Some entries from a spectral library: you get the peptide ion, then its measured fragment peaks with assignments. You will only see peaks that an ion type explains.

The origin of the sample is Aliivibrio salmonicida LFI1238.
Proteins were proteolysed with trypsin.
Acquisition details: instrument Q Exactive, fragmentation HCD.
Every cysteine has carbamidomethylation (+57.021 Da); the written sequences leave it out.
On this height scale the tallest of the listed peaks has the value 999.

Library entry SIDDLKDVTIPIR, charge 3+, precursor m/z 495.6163
158.092 19 y1-NH3
173.128 999 a2
175.119 225 y1
183.149 67 IP-CO internal
187.144 42 TI-CO internal
193.131 88 y3++
201.123 159 b2
203.066 16 DD-CO internal
211.144 37 IP internal
215.139 14 TI internal
229.118 16 ID internal
231.061 40 DD internal
242.186 42 LK internal
271.176 21 y2-NH3
288.202 47 y2
298.140 22 b3-H2O
316.150 33 b3
344.145 25 IDD internal
357.212 18 DLK internal
367.245 22 y3-H2O
368.229 69 y3-NH3
385.255 480 y3
413.166 16 b4-H2O
431.177 27 b4
471.292 59 y8++
472.240 19 DDLK internal
498.339 77 y4
527.833 29 y9++
599.387 163 y5
642.861 56 y11++
698.455 93 y6
769.371 24 b7-H2O
787.381 43 b7
813.482 217 y7
941.576 37 y8
969.486 22 b9-H2O
987.499 14 b9
Estimated probability: 99%

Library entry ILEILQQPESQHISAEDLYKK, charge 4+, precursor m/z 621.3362
199.108 157 PE-CO internal
199.180 979 a2
215.139 467 LE-CO internal
225.123 109 LE-H2O internal
227.102 162 PE internal
227.175 770 b2
242.150 332 LQ internal
243.134 571 LE internal
257.124 145 QQ internal
275.208 278 y2
292.165 213 YK internal
338.207 146 b3-H2O
355.234 122 ILQ internal
356.217 999 b3
370.208 107 LQQ internal
438.271 186 y3
441.307 180 a4
469.302 606 b4
548.946 143 y14+++
551.355 195 y4
579.252 277 PESQH internal
582.386 198 b5
709.867 161 y12++
710.368 181 y12++ iso1
822.914 915 y14++
866.462 124 y7
878.433 358 y15-NH3++
942.461 136 y16-NH3++
953.494 536 y8
1066.578 192 y9
1203.636 178 y10
Estimated probability: 99%

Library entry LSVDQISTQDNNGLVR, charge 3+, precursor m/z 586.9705
159.113 203 SV-CO internal
173.128 446 a2
175.119 846 y1
183.113 146 b2-H2O
187.108 266 SV internal
189.087 157 ST internal
201.123 567 b2
215.103 140 VD internal
230.113 159 TQ internal
244.093 999 DQ internal
274.187 448 y2
282.181 224 b3-H2O
343.161 390 VDQ internal
357.176 244 DQI internal
387.271 155 y3
415.217 156 b4
430.192 180 SVDQ internal
444.293 672 y4
449.231 199 y8-H2O++
525.266 254 b5-H2O
543.276 342 b5
558.336 470 y5
655.351 176 y6-NH3
672.378 699 y6
770.380 206 y7-NH3
787.405 889 y7
898.438 370 y8-NH3
915.461 320 y8
1016.512 202 y9
1086.515 154 y10-NH3
1103.543 218 y10
Estimated probability: 99%